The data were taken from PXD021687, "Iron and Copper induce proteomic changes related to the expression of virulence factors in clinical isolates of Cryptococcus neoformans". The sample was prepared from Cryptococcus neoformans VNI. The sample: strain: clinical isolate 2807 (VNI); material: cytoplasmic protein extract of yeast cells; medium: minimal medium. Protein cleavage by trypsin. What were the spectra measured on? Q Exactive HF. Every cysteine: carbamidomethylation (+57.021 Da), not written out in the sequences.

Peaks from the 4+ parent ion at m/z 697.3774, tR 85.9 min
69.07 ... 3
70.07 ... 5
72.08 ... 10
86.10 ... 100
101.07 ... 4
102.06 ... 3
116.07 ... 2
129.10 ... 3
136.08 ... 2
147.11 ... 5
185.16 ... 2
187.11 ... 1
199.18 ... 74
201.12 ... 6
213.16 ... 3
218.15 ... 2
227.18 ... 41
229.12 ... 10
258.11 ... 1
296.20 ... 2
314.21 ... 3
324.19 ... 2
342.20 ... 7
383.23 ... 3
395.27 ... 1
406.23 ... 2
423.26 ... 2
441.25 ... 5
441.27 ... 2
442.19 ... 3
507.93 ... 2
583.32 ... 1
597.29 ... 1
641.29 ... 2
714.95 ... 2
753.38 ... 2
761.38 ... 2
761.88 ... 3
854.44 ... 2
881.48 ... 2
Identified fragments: y1 = 147.11 | y2 = 218.15 | y4 = 406.23 | y8 = 881.48 | y8++ = 441.25 | y15++ = 761.38 | y15+++ = 507.93 | b2 = 227.18 | b3 = 314.21 | y1-H2O = 129.10 | y2-NH3 = 201.12 | b3-H2O = 296.20 | b4-H2O = 383.23 | a2 = 199.18 | int LV-CO = 185.16 | int LV = 213.16 | int AGE = 258.11 | int PSAGE = 442.19 | imm. P = 70.07 | imm. V = 72.08 | imm. L/I = 86.10 | imm. Q = 101.07 | imm. E = 102.06 | y15++ 13C = 761.88
Proposed sequence: ILSSPASFHLVIPSAGEAQPQHLSTAK - probable, 90%
Calculated monoisotopic mass: 2785.4763 Da | Precursor mass error: +1.5 ppm | Share of listed intensity explained: 87% | From protein: Peptidase S9 prolyl oligopeptidase catalytic domain-containing protein (CNAG_07337, J9VE99) | Order not fixed by the main ion series: S4-I12, P13-Q19, P20-L23, S24-T25
Likely co-fragmented peptide: EVIVAQGVYESAK (2+, m/z 696.87): b2 = 229.12 | b3 = 342.20 | b4 = 441.27 | y5 = 597.29 | y7 = 753.38